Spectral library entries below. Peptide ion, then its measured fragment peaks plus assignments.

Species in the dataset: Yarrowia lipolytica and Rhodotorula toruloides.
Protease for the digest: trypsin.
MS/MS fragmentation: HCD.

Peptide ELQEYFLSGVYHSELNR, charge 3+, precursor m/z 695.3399
120.081 18 imm(F)
136.076 23 imm(Y)
166.086 9
175.119 9 y1
178.318 14
193.098 9
197.129 26
201.123 6 internal LS
215.139 46 a2
221.093 7
225.123 17 b2-H2O
230.113 5 internal QE-CO
233.164 7 internal FL-CO
241.082 13
242.150 6 internal LQ
243.133 7 b2
258.108 21 internal QE
261.161 5 internal FL
265.118 5 internal EY-CO
283.144 10 internal YF-CO
293.113 8 internal EY
311.140 7 internal YF
325.187 7
353.182 49 b3-H2O
371.192 9 b3
378.193 8 y6²⁺
402.246 8 y3
404.145 9
440.181 9 internal EYF
459.725 13 y7²⁺
482.224 28 b4-H2O
509.255 6 y8²⁺
528.772 5
531.286 5 y4
537.769 20 y9²⁺
551.211 6
563.196 5
572.280 6 y10-H2O²⁺
581.286 74 y10²⁺
602.625 7
608.628 40
618.319 29 y5
637.827 71 y11²⁺
645.289 10 b5-H2O
702.354 8 y12-H2O²⁺
711.361 100 y12²⁺
755.378 33 y6
783.886 7 y13-H2O²⁺
792.893 86 y13²⁺
848.410 20 y14-H2O²⁺
857.412 65 y14²⁺
912.433 12 y15-H2O²⁺
912.932 35 y15-NH3²⁺
918.439 49 y7
921.441 33 y15²⁺
968.501 7
969.508 15
1017.501 7 y8
1055.529 7
1056.538 19
1074.529 23 y9
1161.558 47 y10
1274.643 19 y11
1421.705 6 y12
Confidence in the match: almost certain

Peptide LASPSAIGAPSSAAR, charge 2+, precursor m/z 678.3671
110.071 8
118.325 3
120.353 3
123.473 3
129.102 8
129.160 3
136.075 7
146.058 3
157.096 4 internal SP-CO
157.132 5 a2
165.932 4
166.060 4
175.118 5 y1
178.325 11
185.091 7 internal SP
185.128 11 b2
185.164 5
193.278 4
194.623 5
199.070 3
221.851 4
238.119 5 internal ASP-H2O
251.149 22
256.127 9 internal ASP
294.181 5
310.035 4
325.148 6
341.219 9 a4
343.160 6 internal ASPS
369.211 9 b4
447.228 5
456.248 8 b5
497.273 5 internal PSAIGA
509.277 5
527.281 11 b6
542.791 61 y12²⁺
548.281 6
577.299 11 y13-H2O²⁺
586.305 17 y13²⁺
588.309 43 y6
602.006 4
621.290 6
621.799 7
628.826 4
659.346 19 y7
662.311 6
669.361 5 p-H2O²⁺
716.368 100 y8
734.986 5
829.451 34 y9
900.488 21 y10
987.520 12 y11
990.443 6
991.436 12
1084.571 24 y12
1103.516 8
1104.517 21
1122.539 5
1171.596 6 y13
Confidence in the match: almost certain

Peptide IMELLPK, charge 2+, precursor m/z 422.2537
120.081 2
124.112 2
129.102 5 y1-H2O
130.086 2 y1-NH3
147.113 6 y1
169.133 45
172.115 1
178.325 1
197.128 2
199.181 1
204.134 1
209.129 1
215.139 3 internal EL-CO
217.137 59 a2
225.124 2 internal EL-H2O
226.155 12 y2-H2O
227.140 1 y2-NH3
228.105 1
233.096 2 internal ME-CO
243.134 6 internal EL
244.166 100 y2
245.132 10 b2
261.090 11 internal ME
309.083 1
309.124 1
314.154 1
338.208 1 internal ELL-H2O
341.218 3
356.218 2 internal ELL
357.250 12 y3
365.712 2 y6²⁺
374.175 26 b3
394.173 1
405.214 1
439.844 1
444.284 1
459.265 3 a4
470.334 10 y4
487.259 6 b4
557.365 2
581.366 7 y5-H2O
599.377 58 y5
712.402 1 y6-H2O
730.417 75 y6
Confidence in the match: almost certain